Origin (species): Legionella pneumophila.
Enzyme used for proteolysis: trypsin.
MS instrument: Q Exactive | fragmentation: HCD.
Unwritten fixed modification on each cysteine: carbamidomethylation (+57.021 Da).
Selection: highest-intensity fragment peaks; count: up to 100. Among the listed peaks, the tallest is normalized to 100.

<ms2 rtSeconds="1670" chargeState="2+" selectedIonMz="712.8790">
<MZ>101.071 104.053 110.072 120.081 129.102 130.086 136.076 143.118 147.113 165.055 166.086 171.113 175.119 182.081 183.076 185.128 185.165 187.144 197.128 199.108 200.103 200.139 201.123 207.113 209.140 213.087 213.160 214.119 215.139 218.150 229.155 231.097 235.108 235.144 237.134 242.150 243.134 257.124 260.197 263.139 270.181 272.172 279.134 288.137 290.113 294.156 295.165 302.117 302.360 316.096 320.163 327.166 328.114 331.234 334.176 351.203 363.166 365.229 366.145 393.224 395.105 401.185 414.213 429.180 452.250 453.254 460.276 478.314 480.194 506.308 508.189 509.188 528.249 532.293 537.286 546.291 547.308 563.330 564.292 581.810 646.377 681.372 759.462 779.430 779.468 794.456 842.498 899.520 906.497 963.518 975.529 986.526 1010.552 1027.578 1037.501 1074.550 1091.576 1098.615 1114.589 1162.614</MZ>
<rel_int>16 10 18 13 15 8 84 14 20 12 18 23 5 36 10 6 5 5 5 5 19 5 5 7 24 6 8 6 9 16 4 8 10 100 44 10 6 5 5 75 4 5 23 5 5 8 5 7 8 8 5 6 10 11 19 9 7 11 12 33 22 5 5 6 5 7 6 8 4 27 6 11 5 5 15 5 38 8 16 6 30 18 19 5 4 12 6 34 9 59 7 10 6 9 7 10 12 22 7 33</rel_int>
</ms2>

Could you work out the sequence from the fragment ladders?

In neutral form, the 2+ precursor at m/z 712.8790 has a mass of 1423.743 Da.

Here is the y series, read from the C-terminus and starting from water plus a proton (19.018):
y1 147.113: +128.095 = K
y2 218.150: +71.037 = A
y3 331.234: +113.084 = L/I
y4 460.276: +129.042 = E
y5 547.308: +87.032 = S
y6 646.377: +99.069 = V
y7 759.462: +113.085 = L/I
y8 906.497: +147.035 = M(+15.99)
y9 963.518: +57.021 = G
y10 1091.576: +128.058 = Q
y11 1162.614: +71.038 = A
Gap between the last y ion and the whole peptide (MH+): 262.14 = maybe V + Y; order not shown

b series, N-terminal residue first, counted from a proton (1.007):
b2 263.139: +262.132 = maybe V + Y; order not shown
b3 334.176: +71.037 = A

Partial sequence: <gap 262.132>AQGM[+15.9949]LVSELAK. I and L are not distinguished.

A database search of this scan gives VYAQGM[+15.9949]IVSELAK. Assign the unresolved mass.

262.132 Da is VY, whose residues add up to 262.132.
The peptide's calculated mass is 1423.738 Da.

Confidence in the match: 99%
Peaks accounted for:
- 147.113: y1
- 218.150: y2
- 331.234: y3
- 460.276: y4
- 547.308: y5
- 646.377: y6
- 759.462: y7
- 906.497: y8
- 963.518: y9
- 1091.576: y10
- 546.291: y10++
- 1162.614: y11
- 581.810: y11++
- 263.139: b2
- 334.176: b3
- 129.102: y1-H2O
- 130.086: y1-NH3
- 200.139: y2-H2O
- 201.123: y2-NH3
- 842.498: y8-CH4SO
- 899.520: y9-CH4SO
- 1027.578: y10-CH4SO
- 1074.550: y10-NH3
- 537.286: y10-H2O++
- 1098.615: y11-CH4SO
- 235.144: a2
- 185.128: internal LA
- 185.165: internal IV-CO
- 200.103: internal AQ
- 207.113: internal YA-CO
- 213.160: internal IV
- 215.139: internal EL-CO
- 235.108: internal YA
- 243.134: internal EL
- 257.124: internal AQG
- 363.166: internal YAQ
- 101.071: imm. Q
- 104.053: imm. M
- 136.076: imm. Y